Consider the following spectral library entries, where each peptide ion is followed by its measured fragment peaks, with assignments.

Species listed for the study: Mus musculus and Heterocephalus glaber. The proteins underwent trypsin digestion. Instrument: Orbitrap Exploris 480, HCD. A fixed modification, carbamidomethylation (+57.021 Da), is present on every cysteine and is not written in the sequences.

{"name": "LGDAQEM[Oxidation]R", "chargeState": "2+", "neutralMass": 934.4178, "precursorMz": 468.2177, "mz": [129.102,130.087,143.118,147.113,159.077,166.051,171.113,171.149,175.119,183.077,187.071,197.129,200.103,214.155,226.119,227.953,228.133,234.145,244.093,258.157,286.140,300.640,308.132,315.168,322.154,325.651,329.184,338.183,345.176,363.187,380.093,387.199,389.615,451.197,478.212,497.247,498.235,515.258,515.345,561.250,562.230,565.249,569.268,579.256,586.295,621.297,622.272,650.293,660.284,692.335,701.177,701.322,717.343,731.315,735.351,740.334,741.316,758.343,765.323,804.333,805.316,822.342,846.386,847.400], "RelativeIntensity": [10,2,11,2,5,3,21,2,9,9,3,2,17,4,2,8,2,6,3,8,30,2,3,3,11,3,3,2,2,3,5,13,2,17,3,3,4,22,2,2,5,3,2,23,37,17,17,30,2,7,3,42,3,4,23,6,6,100,25,5,3,72,6,3], "ann": ["","","a2","","","","b2","","y1","","","","","","","","","","int GDA","y2-CH4SO","b3","","","","y2","y5^2+","","","","","","y3-CH4SO","","y3","","","","y4-CH4SO","","y4-H2O","y4-NH3","","","y4","y5-CH4SO","","","y5","","","","y6-CH4SO","","","","","","y7-CH4SO","y6","y7-H2O","y7-NH3","y7","",""]}
ID confidence: 0.99

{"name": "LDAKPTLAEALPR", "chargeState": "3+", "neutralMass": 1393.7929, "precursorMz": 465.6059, "mz": [120.082,129.103,153.473,173.093,175.119,183.112,201.124,227.929,227.961,229.119,255.146,272.172,385.258,456.293,484.281,585.340,586.335,626.353,656.376,739.430,810.475,851.368,967.553], "RelativeIntensity": [15,51,11,14,17,16,15,73,50,14,33,43,19,100,16,76,23,21,73,30,18,11,64], "ann": ["","","","","y1","","a2","","","b2","y2-NH3","y2","y3","y4","y9^2+","y5","","b6","y6","b7","b8","","y9"]}
ID confidence: 0.99

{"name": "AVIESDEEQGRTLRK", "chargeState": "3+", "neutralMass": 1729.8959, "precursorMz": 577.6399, "mz": [131.082,136.077,143.118,159.077,171.113,175.119,183.149,185.165,211.145,213.161,215.140,227.944,243.135,256.130,284.198,385.679,394.188,421.254,429.769,430.264,450.730,461.247,494.288,494.759,499.256,517.342,520.941,549.807,552.278,558.811,586.787,595.792,596.295,616.325,650.830,651.319,659.839,660.336,660.828,661.320,661.803,690.321,706.857,707.339,708.352,713.447,715.353,715.854,716.856,718.351,724.362,724.863,763.395,763.879,770.347,771.904,772.390,780.904,781.405,787.370,787.557,830.448,900.452,997.511], "RelativeIntensity": [3,2,66,2,35,3,26,5,11,2,14,13,12,12,5,4,39,2,6,3,3,6,4,8,11,2,2,3,2,21,3,19,19,8,3,18,65,83,39,14,2,6,2,4,5,3,18,22,33,2,76,99,3,4,2,4,10,70,100,98,3,2,8,11], "ann": ["","","a2","","b2","","","","","","","","","","b3","","","y7-NH3^2+","y7^2+","","","","y8^2+","","","y4","y13^3+","y9-H2O^2+","","y9^2+","","","","y10^2+","y11-H2O^2+","","y11^2+","y11^2+ isotope","","","","","","","","y6-NH3","y12-H2O^2+","y12-NH3^2+","","","y12^2+","y12^2+ isotope","","","","y13-H2O^2+","y13-NH3^2+","y13^2+","y13^2+ isotope","","","","",""]}
ID confidence: 0.99